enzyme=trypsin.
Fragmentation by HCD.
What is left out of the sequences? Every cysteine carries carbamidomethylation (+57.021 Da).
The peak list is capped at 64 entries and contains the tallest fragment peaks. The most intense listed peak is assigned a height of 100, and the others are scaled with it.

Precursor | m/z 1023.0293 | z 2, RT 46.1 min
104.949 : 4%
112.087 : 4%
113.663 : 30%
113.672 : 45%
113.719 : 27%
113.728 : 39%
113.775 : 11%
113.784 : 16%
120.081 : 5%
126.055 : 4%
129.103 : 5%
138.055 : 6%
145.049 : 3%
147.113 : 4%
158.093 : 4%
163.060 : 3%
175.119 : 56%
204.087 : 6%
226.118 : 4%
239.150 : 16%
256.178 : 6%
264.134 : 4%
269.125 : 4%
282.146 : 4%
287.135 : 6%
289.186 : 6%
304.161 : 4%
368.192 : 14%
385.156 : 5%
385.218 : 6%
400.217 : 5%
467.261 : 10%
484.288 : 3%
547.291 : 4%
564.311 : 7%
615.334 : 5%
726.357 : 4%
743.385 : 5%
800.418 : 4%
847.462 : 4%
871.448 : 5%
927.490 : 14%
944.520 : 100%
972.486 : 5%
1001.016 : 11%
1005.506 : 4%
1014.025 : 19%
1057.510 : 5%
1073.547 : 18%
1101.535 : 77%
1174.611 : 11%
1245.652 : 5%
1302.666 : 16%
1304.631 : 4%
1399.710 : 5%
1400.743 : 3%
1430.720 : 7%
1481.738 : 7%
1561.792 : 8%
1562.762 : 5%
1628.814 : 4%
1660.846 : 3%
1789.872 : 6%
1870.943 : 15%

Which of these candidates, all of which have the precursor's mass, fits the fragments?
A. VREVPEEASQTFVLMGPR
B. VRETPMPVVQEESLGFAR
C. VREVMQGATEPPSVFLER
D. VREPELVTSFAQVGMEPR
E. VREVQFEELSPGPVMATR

C (VREVMQGATEPPSVFLER). Tally of matched b and y ions: 8 for A, 6 for B, 25 for C, 7 for D and 8 for E.

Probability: 99%
What each peak is: 112.087 imm. R-NH3, 120.081 imm. F, 158.093 y1-NH3, 175.119 y1, 239.150 b2-NH3, 256.178 b2, 264.134 internal PPS-H2O, 282.146 internal PPS, 287.135 y2-NH3, 304.161 y2, 368.192 b3-NH3, 385.218 b3, 400.217 y3-NH3, 467.261 b4-NH3, 484.288 b4, 547.291 y4-NH3, 564.311 y4, 615.334 b5, 726.357 b6-NH3, 743.385 b6, 800.418 b7, 847.462 y7, 871.448 b8, 927.490 y8-NH3, 944.520 y8, 972.486 b9, 1014.025 p-H2O++, 1073.547 y9, 1101.535 b10, 1174.611 y10, 1245.652 y11, 1302.666 y12, 1430.720 y13, 1481.738 b14, 1561.792 y14, 1628.814 b15, 1660.846 y15, 1789.872 y16, 1870.943 b17